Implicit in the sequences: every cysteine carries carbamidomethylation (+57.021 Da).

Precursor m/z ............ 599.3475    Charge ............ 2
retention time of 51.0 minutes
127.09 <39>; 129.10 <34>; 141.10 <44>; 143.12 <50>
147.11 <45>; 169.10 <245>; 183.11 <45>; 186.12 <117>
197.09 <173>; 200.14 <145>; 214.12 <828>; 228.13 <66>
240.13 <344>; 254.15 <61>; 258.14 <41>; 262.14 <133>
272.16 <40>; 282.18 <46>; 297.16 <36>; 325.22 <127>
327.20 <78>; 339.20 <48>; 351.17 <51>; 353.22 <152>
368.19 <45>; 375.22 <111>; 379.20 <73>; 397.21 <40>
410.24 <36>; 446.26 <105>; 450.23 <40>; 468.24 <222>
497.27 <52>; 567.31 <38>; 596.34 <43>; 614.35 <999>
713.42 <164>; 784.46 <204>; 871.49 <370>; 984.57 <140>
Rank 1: VNLSAVPAAIDK - confident
PTMs: none
Elemental formula: C53H92N14O17
Calculated mass: 1196.6765 Da
Error: +3.3 ppm
Species: Bacillus amyloliquefaciens
Observed mass: 1196.680 Da
Peak labels:
129.10	y1-H2O
141.10	internal PA-CO
147.11	y1
169.10	internal PA
186.12	a2
197.09	b2-NH3
200.14	internal NL-CO
214.12	b2
228.13	internal NL
240.13	internal PAA
254.15	internal LSA-H2O
258.14	internal SAV
262.14	y2
272.16	internal LSA
327.20	b3
339.20	internal AVPA
353.22	internal PAAI
375.22	y3
397.21	b4-NH3
446.26	y4
468.24	b5-NH3
567.31	b6-NH3
596.34	y6-H2O
614.35	y6
713.42	y7
784.46	y8
871.49	y9
984.57	y10

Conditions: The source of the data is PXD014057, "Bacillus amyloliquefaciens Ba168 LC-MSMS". Species of origin: Bacillus amyloliquefaciens. Sample conditions: strain: Ba168 (CGMCC 6462); material: culture supernatant proteins; medium: inorganic nitrogen medium (glucose, ammonium sulfate); time: 72 h; extract: ammonium sulfate precipitate, tryptic digest. The protease here was trypsin. The data come from Q Exactive.